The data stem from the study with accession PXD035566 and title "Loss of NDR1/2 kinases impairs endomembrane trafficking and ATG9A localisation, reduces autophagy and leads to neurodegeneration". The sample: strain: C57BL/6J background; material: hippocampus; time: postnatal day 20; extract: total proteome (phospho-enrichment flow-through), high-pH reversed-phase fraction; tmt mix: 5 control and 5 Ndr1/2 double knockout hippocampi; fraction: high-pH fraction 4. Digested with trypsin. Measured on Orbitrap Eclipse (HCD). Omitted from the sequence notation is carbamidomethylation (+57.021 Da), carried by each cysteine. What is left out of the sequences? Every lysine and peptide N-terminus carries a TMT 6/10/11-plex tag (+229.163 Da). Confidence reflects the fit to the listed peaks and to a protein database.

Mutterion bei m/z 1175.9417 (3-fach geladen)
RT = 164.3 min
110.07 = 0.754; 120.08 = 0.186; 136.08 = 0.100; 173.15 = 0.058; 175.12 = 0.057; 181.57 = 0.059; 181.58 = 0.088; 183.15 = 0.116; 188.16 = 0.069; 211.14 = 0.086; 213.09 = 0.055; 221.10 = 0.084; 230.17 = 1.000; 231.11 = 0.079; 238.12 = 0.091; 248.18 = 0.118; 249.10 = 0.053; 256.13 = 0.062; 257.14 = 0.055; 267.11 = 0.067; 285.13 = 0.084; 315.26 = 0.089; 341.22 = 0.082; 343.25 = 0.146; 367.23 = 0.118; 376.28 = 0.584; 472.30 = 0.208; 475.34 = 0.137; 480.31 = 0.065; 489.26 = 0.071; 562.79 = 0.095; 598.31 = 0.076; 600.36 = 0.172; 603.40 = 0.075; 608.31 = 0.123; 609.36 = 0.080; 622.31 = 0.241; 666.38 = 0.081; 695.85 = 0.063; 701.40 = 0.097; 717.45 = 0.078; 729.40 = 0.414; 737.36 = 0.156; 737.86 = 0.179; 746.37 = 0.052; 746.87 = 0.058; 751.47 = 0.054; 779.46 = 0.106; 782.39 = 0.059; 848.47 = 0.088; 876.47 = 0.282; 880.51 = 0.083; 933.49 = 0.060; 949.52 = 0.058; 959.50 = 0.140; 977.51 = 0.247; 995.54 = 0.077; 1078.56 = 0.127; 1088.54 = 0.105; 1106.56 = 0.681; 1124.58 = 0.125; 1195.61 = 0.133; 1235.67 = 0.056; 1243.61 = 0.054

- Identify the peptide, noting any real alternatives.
  LEQEFTEHFTAIVQGDTLEDIYNQVK (prob. 0.98)

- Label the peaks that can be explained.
  110.07,Imm-H
120.08,Imm-F
136.08,Imm-Y
230.17,tag ion
249.10,int. EH-H2O
257.14,int. HF-CO
267.11,int. EH
285.13,int. HF
315.26,a1
341.22,int. IVQ
343.25,b1
376.28,y1
472.30,b2
475.34,y2
600.36,b3
603.40,y3
622.31,b8²⁺
695.85,b9²⁺
701.40,a4
717.45,y4
729.40,b4
737.36,b10-H2O²⁺
737.86,b10-H2O²⁺ M+1
746.37,b10²⁺
746.87,b10²⁺ M+1
848.47,a5
876.47,b5
880.51,y5
949.52,a6
959.50,b6-H2O
977.51,b6
1078.56,a7
1088.54,b17²⁺
1106.56,b7
1243.61,b8

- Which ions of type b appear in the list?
  b1, b2, b3, b4, b5, b6, b7, b8, b9, b10 and b17.